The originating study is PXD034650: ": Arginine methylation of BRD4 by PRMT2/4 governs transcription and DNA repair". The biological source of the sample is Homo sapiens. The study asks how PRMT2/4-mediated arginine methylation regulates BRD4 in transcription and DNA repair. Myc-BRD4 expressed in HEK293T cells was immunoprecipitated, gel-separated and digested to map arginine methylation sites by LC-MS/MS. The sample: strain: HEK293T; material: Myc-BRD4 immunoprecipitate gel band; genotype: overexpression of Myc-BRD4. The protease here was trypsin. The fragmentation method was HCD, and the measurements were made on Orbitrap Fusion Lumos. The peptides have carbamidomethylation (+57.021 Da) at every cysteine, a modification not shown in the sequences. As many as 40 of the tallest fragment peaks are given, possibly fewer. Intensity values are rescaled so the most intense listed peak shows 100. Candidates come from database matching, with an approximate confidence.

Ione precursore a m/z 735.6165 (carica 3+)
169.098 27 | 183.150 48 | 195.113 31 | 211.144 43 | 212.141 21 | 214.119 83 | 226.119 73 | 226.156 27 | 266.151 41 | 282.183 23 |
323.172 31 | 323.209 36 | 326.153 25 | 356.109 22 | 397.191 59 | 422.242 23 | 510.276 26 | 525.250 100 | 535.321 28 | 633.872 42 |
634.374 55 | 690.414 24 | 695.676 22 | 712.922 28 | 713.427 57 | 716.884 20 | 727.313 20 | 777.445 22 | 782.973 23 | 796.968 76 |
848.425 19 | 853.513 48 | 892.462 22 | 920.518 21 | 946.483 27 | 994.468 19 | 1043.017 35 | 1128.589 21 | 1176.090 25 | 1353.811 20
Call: unidentified
Observed mass: 2203.828 Da